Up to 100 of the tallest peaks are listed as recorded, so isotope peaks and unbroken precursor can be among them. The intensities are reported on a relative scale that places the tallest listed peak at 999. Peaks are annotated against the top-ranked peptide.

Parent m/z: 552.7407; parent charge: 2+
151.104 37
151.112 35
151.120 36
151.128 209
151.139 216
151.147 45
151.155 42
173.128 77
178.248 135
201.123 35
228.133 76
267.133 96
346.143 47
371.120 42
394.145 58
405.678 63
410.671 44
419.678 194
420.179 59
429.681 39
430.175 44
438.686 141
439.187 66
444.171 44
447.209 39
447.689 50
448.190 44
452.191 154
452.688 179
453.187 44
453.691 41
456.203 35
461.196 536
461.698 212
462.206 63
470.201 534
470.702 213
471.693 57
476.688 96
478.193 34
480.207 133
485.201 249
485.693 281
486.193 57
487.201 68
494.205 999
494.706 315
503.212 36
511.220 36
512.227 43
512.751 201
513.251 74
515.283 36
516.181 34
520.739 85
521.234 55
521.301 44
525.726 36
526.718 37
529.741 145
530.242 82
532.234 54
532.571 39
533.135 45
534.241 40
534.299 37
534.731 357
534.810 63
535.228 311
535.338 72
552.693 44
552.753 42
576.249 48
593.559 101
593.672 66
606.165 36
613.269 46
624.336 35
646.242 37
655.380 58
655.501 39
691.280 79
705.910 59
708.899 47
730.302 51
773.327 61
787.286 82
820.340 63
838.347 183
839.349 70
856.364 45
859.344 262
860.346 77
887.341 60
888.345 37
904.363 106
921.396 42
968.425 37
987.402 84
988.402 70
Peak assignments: 267.133 y2 | 447.209 b4 | 576.249 b5 | 691.280 b6 | 346.143 b6^2+ | 838.347 b7 | 419.678 b7^2+ | 470.201 b8^2+ | 511.220 y4-H2O | 820.340 b7-H2O | 410.671 b7-H2O^2+ | 461.196 b8-H2O^2+ | 420.179 b7^2+ isotope | 461.698 b8-H2O^2+ isotope | 470.702 b8^2+ isotope | 839.349 b7 isotope
Best match: HTAHEDFTF
Match confidence: secure, 99%
Modifications: none
Theoretical neutral mass: 1103.4672 Da
Mass error: -0.3 ppm
Intensity explained: 24%
Backbone bonds with an ion: 5 of 8
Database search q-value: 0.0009
Source protein: Enhancer of mRNA-decapping protein 4 (EDC4, Q6P2E9)
Position in protein: 538-546
Species: Homo sapiens

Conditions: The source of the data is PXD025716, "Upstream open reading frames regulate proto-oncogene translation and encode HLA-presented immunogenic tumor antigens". Organism of origin: Homo sapiens. Sample details: material: CD34-enriched hematopoietic progenitor cells from mobilized blood; clinical group: benign (no hematological malignancy); extract: HLA class I peptides (W6/32 immunoaffinity); method: nano-LC-MS/MS, Orbitrap Fusion Lumos, CID, positive. Which protease was used? None; the peptides were measured undigested. Acquired with CID fragmentation.